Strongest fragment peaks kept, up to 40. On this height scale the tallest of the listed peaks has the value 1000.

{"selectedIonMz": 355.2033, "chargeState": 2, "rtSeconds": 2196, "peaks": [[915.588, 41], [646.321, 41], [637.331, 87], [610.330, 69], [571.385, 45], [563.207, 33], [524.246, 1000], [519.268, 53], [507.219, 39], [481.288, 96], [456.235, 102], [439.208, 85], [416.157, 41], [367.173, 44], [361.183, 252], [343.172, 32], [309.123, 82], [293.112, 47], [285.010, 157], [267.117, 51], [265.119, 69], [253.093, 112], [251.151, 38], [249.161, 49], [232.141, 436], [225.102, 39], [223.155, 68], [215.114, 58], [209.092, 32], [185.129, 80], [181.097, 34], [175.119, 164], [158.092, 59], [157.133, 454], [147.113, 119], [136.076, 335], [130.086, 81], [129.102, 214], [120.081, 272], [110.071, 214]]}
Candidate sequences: {"VSAHAPK": 0.25}
Observed mass: 708.392 Da
Peak assignments: 110.071 immonium H, 129.102 y1-H2O, 130.086 y1-NH3, 147.113 y1, 610.330 y6

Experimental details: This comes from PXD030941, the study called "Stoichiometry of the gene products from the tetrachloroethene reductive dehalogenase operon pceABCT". Cleavage enzyme: trypsin. Instrument: Orbitrap Exploris 480.